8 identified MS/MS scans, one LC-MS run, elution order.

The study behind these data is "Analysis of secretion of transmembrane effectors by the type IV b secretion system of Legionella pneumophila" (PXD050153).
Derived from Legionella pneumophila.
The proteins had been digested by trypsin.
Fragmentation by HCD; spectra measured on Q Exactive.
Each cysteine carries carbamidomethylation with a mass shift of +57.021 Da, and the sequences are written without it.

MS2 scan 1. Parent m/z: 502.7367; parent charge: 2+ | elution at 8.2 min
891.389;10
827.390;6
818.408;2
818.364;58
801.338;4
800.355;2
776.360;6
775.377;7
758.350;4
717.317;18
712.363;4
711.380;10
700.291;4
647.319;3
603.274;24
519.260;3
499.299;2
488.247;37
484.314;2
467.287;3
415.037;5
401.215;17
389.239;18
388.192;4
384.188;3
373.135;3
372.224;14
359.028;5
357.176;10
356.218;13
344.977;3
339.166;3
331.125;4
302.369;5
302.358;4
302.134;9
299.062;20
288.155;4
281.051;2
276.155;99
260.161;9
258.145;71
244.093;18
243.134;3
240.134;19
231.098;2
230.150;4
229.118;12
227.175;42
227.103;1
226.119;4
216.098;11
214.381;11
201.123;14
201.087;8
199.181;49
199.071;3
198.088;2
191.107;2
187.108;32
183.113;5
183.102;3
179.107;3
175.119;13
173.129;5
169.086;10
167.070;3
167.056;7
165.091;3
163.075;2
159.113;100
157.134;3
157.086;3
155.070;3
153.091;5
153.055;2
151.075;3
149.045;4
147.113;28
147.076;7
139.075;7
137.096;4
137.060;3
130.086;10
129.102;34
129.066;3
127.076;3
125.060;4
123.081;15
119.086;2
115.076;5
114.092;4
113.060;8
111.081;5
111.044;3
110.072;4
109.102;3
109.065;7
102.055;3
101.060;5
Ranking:
* LDEQM(ox)PQK (very likely, 90%)
Marked peaks:
- 102.055: immonium E
- 129.102: y1-H2O
- 130.086: y1-NH3
- 147.113: y1
- 201.123: a2
- 229.118: b2
- 258.145: y2-NH3
- 372.224: y3
- 519.260: y4
- 647.319: y5
- 712.363: y6-CH4SO
- 758.350: y6-H2O
- 776.360: y6
- 827.390: y7-CH4SO
- 891.389: y7

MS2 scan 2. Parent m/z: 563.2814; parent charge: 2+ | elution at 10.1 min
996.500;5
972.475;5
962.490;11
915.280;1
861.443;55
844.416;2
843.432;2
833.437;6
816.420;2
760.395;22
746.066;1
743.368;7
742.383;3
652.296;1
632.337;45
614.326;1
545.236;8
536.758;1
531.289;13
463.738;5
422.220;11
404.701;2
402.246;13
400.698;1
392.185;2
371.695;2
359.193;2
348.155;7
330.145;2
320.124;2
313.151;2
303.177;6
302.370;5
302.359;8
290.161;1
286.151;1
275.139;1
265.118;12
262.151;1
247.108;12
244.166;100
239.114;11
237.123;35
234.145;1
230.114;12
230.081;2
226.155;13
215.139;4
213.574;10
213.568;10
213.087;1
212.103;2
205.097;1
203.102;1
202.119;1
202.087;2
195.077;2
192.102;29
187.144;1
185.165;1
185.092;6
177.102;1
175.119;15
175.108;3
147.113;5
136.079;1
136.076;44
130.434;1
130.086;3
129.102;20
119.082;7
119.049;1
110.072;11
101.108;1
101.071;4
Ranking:
* YTTQTEVQR (near certain, 99%)
Marked peaks:
- 101.071: immonium Q
- 136.076: immonium Y
- 175.108: TT-CO internal
- 175.119: y1
- 185.092: TT-H2O internal
- 202.119: TQ-CO internal
- 203.102: TT internal
- 212.103: TQ-H2O internal
- 230.114: TQ internal
- 237.123: a2
- 247.108: b2-H2O
- 265.118: b2
- 286.151: y2-NH3
- 303.177: y2
- 348.155: b3-H2O
- 371.695: y6-H2O^2+
- 402.246: y3
- 422.220: y7-H2O^2+
- 531.289: y4
- 614.326: y5-H2O
- 632.337: y5
- 742.383: y6-H2O
- 743.368: y6-NH3
- 760.395: y6
- 843.432: y7-H2O
- 844.416: y7-NH3
- 861.443: y7
- 962.490: y8

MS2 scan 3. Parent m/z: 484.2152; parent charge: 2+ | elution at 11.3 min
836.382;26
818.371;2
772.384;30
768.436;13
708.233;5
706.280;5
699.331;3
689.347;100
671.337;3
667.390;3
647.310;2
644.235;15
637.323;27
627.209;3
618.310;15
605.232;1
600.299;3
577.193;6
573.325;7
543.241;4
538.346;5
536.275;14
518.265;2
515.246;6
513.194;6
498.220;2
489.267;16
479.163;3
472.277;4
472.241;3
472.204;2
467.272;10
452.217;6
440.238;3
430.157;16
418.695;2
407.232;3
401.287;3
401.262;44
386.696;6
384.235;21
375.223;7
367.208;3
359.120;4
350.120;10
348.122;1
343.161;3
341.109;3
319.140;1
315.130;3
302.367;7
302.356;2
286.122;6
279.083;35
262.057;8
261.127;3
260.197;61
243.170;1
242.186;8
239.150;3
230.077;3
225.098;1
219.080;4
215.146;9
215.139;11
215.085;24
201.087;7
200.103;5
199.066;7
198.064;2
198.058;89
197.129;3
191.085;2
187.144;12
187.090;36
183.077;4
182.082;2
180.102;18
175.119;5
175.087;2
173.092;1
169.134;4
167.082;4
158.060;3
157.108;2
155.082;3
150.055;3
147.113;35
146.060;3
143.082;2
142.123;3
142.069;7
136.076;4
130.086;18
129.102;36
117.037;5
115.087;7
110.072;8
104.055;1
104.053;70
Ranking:
* MM(ox)AENDLK (near certain, 99%)
Marked peaks:
- 104.053: immonium M
- 129.102: y1-H2O
- 130.086: y1-NH3
- 147.113: y1
- 215.085: b2-CH4SO
- 242.186: y2-H2O
- 243.170: y2-NH3
- 260.197: y2
- 279.083: b2
- 286.122: b3-CH4SO
- 315.130: AEN internal
- 341.109: END-H2O internal
- 343.161: NDL internal
- 348.122: M(ox)AE internal
- 350.120: b3
- 359.120: END internal
- 375.223: y3
- 386.696: y7-CH4SO^2+
- 418.695: y7^2+
- 430.157: AEND internal
- 452.217: p-CH4SO^2+
- 472.204: ENDL internal
- 472.241: y4-NH3
- 479.163: b4
- 489.267: y4
- 600.299: y5-H2O
- 618.310: y5
- 644.235: b6-CH4SO
- 671.337: y6-H2O
- 689.347: y6
- 708.233: b6
- 772.384: y7-CH4SO
- 818.371: y7-H2O
- 836.382: y7

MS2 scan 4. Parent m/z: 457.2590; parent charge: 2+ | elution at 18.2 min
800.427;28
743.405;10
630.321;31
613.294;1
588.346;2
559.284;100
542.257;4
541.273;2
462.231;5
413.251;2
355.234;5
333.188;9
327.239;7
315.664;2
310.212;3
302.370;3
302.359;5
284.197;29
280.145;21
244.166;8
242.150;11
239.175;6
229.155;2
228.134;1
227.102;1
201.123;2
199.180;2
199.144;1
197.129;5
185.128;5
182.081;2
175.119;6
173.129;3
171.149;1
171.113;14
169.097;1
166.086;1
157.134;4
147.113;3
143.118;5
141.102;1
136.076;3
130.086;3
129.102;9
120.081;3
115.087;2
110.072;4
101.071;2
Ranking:
* LGLAPEGTR (near certain, 99%)
Marked peaks:
- 141.102: AP-CO internal
- 143.118: a2
- 157.134: LA-CO internal
- 169.097: AP internal
- 171.113: b2
- 175.119: y1
- 185.128: LA internal
- 227.102: PE internal
- 242.150: GLA internal
- 280.145: y5^2+
- 284.197: b3
- 315.664: y6^2+
- 327.239: a4
- 333.188: y3
- 355.234: b4
- 462.231: y4
- 541.273: y5-H2O
- 542.257: y5-NH3
- 559.284: y5
- 613.294: y6-NH3
- 630.321: y6
- 743.405: y7
- 800.427: y8

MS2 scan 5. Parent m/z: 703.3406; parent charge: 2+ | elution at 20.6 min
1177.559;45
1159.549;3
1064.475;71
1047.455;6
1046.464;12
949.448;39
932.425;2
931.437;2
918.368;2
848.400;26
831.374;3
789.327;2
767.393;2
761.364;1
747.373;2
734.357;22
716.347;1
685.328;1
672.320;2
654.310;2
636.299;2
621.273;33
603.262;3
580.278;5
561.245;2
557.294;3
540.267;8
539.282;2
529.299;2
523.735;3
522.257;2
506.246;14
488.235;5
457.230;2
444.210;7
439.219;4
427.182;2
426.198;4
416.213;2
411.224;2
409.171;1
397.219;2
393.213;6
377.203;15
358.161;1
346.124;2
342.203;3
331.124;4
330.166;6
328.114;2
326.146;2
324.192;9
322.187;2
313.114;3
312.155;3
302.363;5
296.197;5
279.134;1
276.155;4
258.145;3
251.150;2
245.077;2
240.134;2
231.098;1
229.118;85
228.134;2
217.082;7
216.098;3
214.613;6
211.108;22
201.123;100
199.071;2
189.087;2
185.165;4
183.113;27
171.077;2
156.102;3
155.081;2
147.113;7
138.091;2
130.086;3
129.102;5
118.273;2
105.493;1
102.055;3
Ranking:
* EVIDTNIDETEK (near certain, 99%)
Marked peaks:
- 102.055: a1
- 129.102: y1-H2O
- 130.086: y1-NH3
- 147.113: y1
- 189.087: DT-CO internal
- 199.071: DT-H2O internal
- 201.123: a2
- 211.108: b2-H2O
- 216.098: TN internal
- 217.082: DT internal
- 228.134: NI internal
- 229.118: b2
- 231.098: ET internal
- 245.077: DE internal
- 258.145: y2-H2O
- 276.155: y2
- 312.155: IDT-H2O internal
- 313.114: DTN-H2O internal
- 324.192: b3-H2O
- 328.114: DET-H2O internal
- 330.166: IDT internal
- 331.124: DTN internal
- 342.203: b3
- 346.124: DET internal
- 358.161: IDE internal
- 377.203: y3
- 439.219: b4-H2O
- 444.210: IDTN internal
- 457.230: b4
- 488.235: y4-H2O
- 506.246: y4
- 523.735: y9-H2O^2+
- 540.267: b5-H2O
- 580.278: y10-H2O^2+
- 603.262: y5-H2O
- 621.273: y5
- 654.310: b6-H2O
- 672.320: b6
- 716.347: y6-H2O
- 734.357: y6
- 767.393: b7-H2O
- 831.374: y7-NH3
- 848.400: y7
- 931.437: y8-H2O
- 932.425: y8-NH3
- 949.448: y8
- 1046.464: y9-H2O
- 1047.455: y9-NH3
- 1064.475: y9
- 1159.549: y10-H2O
- 1177.559: y10

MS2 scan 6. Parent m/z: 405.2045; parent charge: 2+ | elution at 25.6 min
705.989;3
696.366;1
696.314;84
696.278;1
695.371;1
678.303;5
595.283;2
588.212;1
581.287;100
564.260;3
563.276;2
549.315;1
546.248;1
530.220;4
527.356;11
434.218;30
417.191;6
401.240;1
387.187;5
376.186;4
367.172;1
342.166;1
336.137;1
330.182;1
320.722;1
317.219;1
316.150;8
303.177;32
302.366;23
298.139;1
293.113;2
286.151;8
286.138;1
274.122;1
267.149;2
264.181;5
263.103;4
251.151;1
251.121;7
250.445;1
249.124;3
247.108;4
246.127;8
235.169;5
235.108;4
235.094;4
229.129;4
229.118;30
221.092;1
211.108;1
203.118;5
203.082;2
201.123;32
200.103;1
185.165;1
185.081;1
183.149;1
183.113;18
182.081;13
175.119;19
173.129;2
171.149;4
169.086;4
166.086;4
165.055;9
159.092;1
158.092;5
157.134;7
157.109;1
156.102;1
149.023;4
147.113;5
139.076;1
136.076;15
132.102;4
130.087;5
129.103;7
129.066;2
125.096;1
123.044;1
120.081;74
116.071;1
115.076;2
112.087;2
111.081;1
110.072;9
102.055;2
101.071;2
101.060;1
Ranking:
* IDFMGAR (near certain, 99%)
Marked peaks:
- 101.071: GA-CO internal
- 112.087: immonium R-NH3
- 120.081: immonium F
- 129.066: GA internal
- 157.109: y1-H2O
- 158.092: y1-NH3
- 175.119: y1
- 201.123: a2
- 211.108: b2-H2O
- 229.118: b2
- 229.129: y2-NH3
- 235.108: DF-CO internal
- 263.103: DF internal
- 286.151: y3-NH3
- 303.177: y3
- 336.137: FMG internal
- 376.186: b3
- 417.191: y4-NH3
- 434.218: y4
- 564.260: y5-NH3
- 581.287: y5
- 678.303: y6-H2O
- 696.314: y6

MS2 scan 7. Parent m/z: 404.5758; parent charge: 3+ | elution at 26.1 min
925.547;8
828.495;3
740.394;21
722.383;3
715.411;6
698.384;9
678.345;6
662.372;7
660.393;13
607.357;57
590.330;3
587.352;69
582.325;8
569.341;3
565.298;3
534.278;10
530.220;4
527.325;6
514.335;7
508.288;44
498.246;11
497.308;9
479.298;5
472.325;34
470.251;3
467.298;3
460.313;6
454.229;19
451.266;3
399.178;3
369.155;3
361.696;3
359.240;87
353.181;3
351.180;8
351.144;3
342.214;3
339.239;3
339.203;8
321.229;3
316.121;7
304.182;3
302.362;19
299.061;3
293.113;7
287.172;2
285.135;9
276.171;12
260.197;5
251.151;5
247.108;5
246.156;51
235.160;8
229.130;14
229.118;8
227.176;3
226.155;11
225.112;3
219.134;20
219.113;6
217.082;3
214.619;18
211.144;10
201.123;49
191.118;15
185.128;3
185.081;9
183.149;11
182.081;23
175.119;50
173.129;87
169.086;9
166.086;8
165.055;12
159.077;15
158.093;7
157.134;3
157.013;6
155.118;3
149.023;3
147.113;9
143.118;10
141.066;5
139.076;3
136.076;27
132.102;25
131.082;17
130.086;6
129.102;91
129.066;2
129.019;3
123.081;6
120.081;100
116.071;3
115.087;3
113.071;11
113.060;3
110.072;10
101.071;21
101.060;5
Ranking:
* GTKPLQDLIAR (near certain, 99%)
Marked peaks:
- 101.071: immonium Q
- 131.082: a2
- 141.066: b2-H2O
- 158.093: y1-NH3
- 159.077: b2
- 175.119: y1
- 229.130: y2-NH3
- 246.156: y2
- 287.172: b3
- 304.182: b6-H2O^2+
- 339.203: PLQ internal
- 339.239: KPL internal
- 342.214: y3-NH3
- 359.240: y3
- 361.696: b7-H2O^2+
- 454.229: PLQD internal
- 467.298: KPLQ internal
- 472.325: y4
- 479.298: b5-H2O
- 497.308: b5
- 527.325: y9^2+
- 569.341: y5-H2O
- 587.352: y5
- 607.357: b6-H2O
- 698.384: y6-NH3
- 715.411: y6
- 722.383: b7-H2O
- 740.394: b7
- 828.495: y7
- 925.547: y8

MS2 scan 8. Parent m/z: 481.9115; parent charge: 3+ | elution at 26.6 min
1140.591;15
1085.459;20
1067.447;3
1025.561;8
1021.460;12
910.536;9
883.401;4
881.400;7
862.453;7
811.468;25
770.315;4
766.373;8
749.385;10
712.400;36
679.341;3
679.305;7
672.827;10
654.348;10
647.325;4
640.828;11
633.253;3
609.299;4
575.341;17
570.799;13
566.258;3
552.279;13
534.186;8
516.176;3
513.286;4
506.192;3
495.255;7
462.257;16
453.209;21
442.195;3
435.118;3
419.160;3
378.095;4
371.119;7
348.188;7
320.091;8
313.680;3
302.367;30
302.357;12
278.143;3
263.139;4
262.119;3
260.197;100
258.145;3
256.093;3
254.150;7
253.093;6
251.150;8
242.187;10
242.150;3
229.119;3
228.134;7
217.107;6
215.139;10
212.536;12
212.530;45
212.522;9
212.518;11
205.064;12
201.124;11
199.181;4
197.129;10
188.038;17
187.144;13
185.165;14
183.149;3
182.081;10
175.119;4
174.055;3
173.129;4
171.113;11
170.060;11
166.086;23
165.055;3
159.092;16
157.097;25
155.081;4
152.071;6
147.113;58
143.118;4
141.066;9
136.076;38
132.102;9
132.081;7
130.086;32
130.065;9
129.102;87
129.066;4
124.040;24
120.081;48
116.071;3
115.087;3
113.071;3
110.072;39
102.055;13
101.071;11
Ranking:
* VGM(ox)DDVVHLSDLK (near certain, 99%)
Marked peaks:
- 110.072: immonium H
- 129.102: a2
- 130.086: y1-NH3
- 147.113: y1
- 157.097: b2
- 173.129: LS-CO internal
- 201.124: LS internal
- 205.064: GM(ox) internal
- 229.119: DL internal
- 242.187: y2-H2O
- 251.150: HL internal
- 260.197: y2
- 320.091: GM(ox)D internal
- 348.188: y6-NH3^2+
- 378.095: M(ox)DD internal
- 419.160: b4
- 435.118: GM(ox)DD internal
- 453.209: HLSD internal
- 462.257: y4
- 506.192: a5
- 513.286: y9^2+
- 516.176: b5-H2O
- 534.186: b5
- 570.799: y10^2+
- 575.341: y5
- 633.253: b6
- 640.828: y12-CH4SO^2+
- 672.827: y12^2+
- 712.400: y6
- 811.468: y7
- 910.536: y8
- 1025.561: y9
- 1140.591: y10